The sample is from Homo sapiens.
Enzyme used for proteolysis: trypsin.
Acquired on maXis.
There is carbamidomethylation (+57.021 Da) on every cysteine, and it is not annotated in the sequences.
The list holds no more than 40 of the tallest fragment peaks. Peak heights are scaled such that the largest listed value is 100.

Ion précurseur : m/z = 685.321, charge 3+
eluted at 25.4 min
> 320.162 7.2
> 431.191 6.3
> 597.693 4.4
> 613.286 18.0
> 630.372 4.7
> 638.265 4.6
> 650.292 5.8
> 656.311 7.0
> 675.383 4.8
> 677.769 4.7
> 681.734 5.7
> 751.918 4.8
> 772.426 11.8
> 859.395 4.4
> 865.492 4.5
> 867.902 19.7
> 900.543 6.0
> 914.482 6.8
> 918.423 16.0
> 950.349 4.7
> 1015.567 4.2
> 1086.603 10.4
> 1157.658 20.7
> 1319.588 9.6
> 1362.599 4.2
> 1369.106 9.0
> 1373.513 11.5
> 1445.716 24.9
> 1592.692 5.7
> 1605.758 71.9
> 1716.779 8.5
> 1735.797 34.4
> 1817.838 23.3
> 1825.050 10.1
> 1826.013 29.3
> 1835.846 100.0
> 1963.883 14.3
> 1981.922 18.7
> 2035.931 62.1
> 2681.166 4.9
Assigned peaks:
630.372,y5
772.426,y7
900.543,y8
1015.567,y9
1086.603,y10
1445.716,y13
1605.758,y14
867.902,y15++
1835.846,y16
918.423,y16++
320.162,b3
1716.779,y15-H2O
859.395,y15-NH3++
1817.838,y16-H2O
431.191,b4-H2O
950.349,b8-H2O
Proposed sequence: AFTECCQAADKAACLLPK
Match confidence: 0.99
Other candidates: -
Modifications: only the fixed ones
Elemental formula: C86H140N24O28S3
Monoisotopic mass: 2052.9431 Da
Intensity explained: 51%
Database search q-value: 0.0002
Protein: Albumin (ALB, P02768)
Measured neutral mass: 2052.941 Da